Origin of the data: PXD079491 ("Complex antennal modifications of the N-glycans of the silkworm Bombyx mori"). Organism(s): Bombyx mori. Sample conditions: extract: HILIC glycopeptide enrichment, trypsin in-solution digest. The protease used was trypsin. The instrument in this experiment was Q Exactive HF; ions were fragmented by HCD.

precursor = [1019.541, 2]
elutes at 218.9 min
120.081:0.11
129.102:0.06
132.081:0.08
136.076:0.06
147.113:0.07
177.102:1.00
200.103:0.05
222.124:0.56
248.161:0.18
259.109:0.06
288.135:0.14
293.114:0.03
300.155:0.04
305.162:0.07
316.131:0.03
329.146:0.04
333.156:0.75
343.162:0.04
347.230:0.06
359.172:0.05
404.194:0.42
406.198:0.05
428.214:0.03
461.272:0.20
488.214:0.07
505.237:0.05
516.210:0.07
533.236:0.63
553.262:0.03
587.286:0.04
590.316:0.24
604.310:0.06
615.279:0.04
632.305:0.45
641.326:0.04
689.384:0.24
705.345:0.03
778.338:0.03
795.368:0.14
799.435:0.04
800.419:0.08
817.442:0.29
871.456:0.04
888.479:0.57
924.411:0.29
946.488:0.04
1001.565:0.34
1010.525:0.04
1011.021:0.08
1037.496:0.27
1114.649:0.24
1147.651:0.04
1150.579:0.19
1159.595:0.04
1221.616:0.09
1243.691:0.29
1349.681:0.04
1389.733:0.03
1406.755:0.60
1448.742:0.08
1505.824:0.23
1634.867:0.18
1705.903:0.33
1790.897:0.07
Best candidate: [+57.0215]-FQAEVYELLAQVENVTK
Reliability: 0.65
Precursor neutral mass: 2037.067 Da
Fragment matches:
120.081:0.11 <Imm-F>
129.102:0.06 <y1-H2O+>
132.081:0.08 <?>
136.076:0.06 <Imm-Y>
147.113:0.07 <y1+>
177.102:1.00 <a1+>
200.103:0.05 <int(QA)>
222.124:0.56 <?>
248.161:0.18 <y2+>
259.109:0.06 <?>
288.135:0.14 <?>
293.114:0.03 <int(YE)>
300.155:0.04 <int(AEV)>
305.162:0.07 <a2+>
316.131:0.03 <b2-NH3+>
329.146:0.04 <int(QAE)>
333.156:0.75 <b2+>
343.162:0.04 <int(VEN)>
347.230:0.06 <y3+>
359.172:0.05 <?>
404.194:0.42 <b3+>
406.198:0.05 <int(YEL)>
428.214:0.03 <int(QAEV)>
461.272:0.20 <y4+>
488.214:0.07 <?>
505.237:0.05 <?>
516.210:0.07 <b4-NH3+>
533.236:0.63 <b4+>
553.262:0.03 <?>
587.286:0.04 <?>
590.316:0.24 <y5+>
604.310:0.06 <a5+>
615.279:0.04 <b5-NH3+>
632.305:0.45 <b5+>
641.326:0.04 <?>
689.384:0.24 <y6+>
705.345:0.03 <?>
778.338:0.03 <b6-NH3+>
795.368:0.14 <b6+>
799.435:0.04 <y7-H2O+>
800.419:0.08 <y7-NH3+>
817.442:0.29 <y7+>
871.456:0.04 <y8-NH3+>
888.479:0.57 <y8+>
924.411:0.29 <b7+>
946.488:0.04 <?>
1001.565:0.34 <y9+>
1010.525:0.04 <precursor-H2O++>
1011.021:0.08 <precursor-NH3++>
1037.496:0.27 <b8+>
1114.649:0.24 <y10+>
1147.651:0.04 <?>
1150.579:0.19 <b9+>
1159.595:0.04 <?>
1221.616:0.09 <b10+>
1243.691:0.29 <y11+>
1349.681:0.04 <b11+>
1389.733:0.03 <y12-NH3+>
1406.755:0.60 <y12+>
1448.742:0.08 <b12+>
1505.824:0.23 <y13+>
1634.867:0.18 <y14+>
1705.903:0.33 <y15+>
1790.897:0.07 <b15+>